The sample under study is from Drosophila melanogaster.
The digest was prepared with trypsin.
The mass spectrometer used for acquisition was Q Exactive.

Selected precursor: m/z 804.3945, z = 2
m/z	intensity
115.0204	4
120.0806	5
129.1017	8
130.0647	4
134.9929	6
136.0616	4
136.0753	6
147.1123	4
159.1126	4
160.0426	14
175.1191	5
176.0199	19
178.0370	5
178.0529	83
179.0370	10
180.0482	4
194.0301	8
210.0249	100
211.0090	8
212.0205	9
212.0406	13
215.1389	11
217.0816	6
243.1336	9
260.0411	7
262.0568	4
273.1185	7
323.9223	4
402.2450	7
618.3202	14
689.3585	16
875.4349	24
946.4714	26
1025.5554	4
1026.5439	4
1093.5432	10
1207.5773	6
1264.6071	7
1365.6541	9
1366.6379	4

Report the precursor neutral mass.
1606.774 Da [(m/z − 1.00728) × 2].

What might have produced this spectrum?
LETGNFAWASEGVAR
Certainty: secure

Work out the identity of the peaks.
F immonium = 120.0806; y1+ = 175.1191; a2+ = 215.1389; b2+ = 243.1336; int(TGN) = 273.1185; y4+ = 402.2450; y6+ = 618.3202; y7+ = 689.3585; y8+ = 875.4349; y9+ = 946.4714; y10+ = 1093.5432; y11+ = 1207.5773; y12+ = 1264.6071; y13+ = 1365.6541

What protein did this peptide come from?
Small ribosomal subunit protein eS8 (RpS8, Q8MLY8), residues 60 to 74.

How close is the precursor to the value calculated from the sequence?
Calculated m/z: 804.3943; error: +0.3 ppm.

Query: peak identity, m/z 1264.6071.
The signal at m/z 1264.6071 corresponds to y12+, namely the last 12 residues (GNFAWASEGVAR), charge 1+.

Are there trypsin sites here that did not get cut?
Zero.